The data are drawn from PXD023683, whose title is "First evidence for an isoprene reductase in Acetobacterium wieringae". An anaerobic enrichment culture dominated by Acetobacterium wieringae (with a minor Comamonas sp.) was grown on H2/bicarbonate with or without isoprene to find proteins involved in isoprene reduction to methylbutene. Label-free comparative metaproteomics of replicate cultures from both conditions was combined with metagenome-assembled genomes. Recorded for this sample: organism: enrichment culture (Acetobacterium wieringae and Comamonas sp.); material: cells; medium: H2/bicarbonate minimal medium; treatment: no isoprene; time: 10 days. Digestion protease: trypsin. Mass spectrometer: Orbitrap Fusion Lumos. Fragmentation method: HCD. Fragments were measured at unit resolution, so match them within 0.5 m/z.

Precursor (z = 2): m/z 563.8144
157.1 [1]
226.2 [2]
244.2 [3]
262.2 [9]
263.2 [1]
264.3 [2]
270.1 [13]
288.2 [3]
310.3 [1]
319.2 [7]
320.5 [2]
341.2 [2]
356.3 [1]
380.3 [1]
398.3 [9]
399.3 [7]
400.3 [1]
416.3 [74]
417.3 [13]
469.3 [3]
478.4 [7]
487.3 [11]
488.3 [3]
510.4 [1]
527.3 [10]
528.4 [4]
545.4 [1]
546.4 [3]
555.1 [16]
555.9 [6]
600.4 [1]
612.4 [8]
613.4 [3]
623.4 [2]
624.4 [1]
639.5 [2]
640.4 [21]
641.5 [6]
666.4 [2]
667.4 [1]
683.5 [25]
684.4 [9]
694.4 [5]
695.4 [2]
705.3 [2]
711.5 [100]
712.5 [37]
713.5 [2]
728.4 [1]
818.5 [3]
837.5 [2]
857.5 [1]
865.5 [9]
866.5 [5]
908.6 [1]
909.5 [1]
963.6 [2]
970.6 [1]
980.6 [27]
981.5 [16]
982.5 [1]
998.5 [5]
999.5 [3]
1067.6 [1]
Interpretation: RIEQLAPGDK (high, 99%)
Molecular formula: C48H83N15O16 | Precursor error: +0.0 ppm | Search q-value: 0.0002 | Measured neutral mass: 1125.614 Da | Stretches of unproven order: R1-I2, E3-Q4
Labelled peaks: 262.2 y2 | 270.1 b2 | 319.2 y3 | 398.3 y4-H2O | 416.3 y4 | 417.3 y4 M+1 | 469.3 y5-H2O | 487.3 y5 | 488.3 y5 M+1 | 527.3 b4 | 528.4 b4 M+1 | 555.1 precursor-H2O++ | 612.4 a5 | 640.4 b5 | 641.5 b5 M+1 | 683.5 a6 | 694.4 b6-NH3 | 695.4 b6-NH3 M+1 | 711.5 b6 | 712.5 b6 M+1 | 865.5 b8 | 866.5 b8 M+1 | 963.6 b9-NH3 | 980.6 b9 | 981.5 b9 M+1